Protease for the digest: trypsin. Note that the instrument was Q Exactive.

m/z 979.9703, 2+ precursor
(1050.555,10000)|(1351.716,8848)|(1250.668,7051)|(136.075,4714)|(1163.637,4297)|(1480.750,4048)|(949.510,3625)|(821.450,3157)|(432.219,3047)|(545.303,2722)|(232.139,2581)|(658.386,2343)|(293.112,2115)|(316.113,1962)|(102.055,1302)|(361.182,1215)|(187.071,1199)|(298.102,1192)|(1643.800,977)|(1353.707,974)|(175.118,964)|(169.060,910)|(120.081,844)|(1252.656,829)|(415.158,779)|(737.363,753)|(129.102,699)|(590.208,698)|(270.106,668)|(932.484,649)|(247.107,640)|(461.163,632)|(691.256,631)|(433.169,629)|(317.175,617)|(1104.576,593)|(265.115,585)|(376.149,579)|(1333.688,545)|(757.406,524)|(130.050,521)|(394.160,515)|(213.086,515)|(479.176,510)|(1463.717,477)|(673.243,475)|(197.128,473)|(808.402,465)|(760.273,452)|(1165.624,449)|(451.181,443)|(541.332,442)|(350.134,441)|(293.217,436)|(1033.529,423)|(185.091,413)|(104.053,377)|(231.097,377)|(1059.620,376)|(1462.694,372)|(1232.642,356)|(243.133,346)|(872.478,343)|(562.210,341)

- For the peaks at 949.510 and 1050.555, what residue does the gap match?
  Gap 101.045: threonine (T), residue mass 101.048.

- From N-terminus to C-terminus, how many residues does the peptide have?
  Residue count: 17.

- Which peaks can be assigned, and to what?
  y1 = 175.118, y2 = 232.139, y3 = 361.182, y4 = 432.219, y5 = 545.303, y6 = 658.386, y7 = 821.450, y8 = 949.510, y9 = 1050.555, y10 = 1163.637, y11 = 1250.668, y12 = 1351.716, y13 = 1480.750, b2 = 187.071, b3 = 316.113, b4 = 479.176, y8-17 = 932.484, y9-17 = 1033.529, b2-18 = 169.060, b3-18 = 298.102, b4-18 = 461.163, b5-18 = 590.208, b6-18 = 691.256, a1 = 102.055, a4 = 451.181, internal ET-18 = 213.086, internal ET = 231.097, internal EY-28 = 265.115, internal EY = 293.112, internal GEY = 350.134, internal YET-18 = 376.149, internal YET = 394.160, Y immonium = 136.075

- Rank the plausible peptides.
  EGEYETSLTQYLLAEGR (99%)

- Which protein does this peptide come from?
  Isoform 3 of Titin (Ttn, A2ASS6-3), residues 4790 to 4806.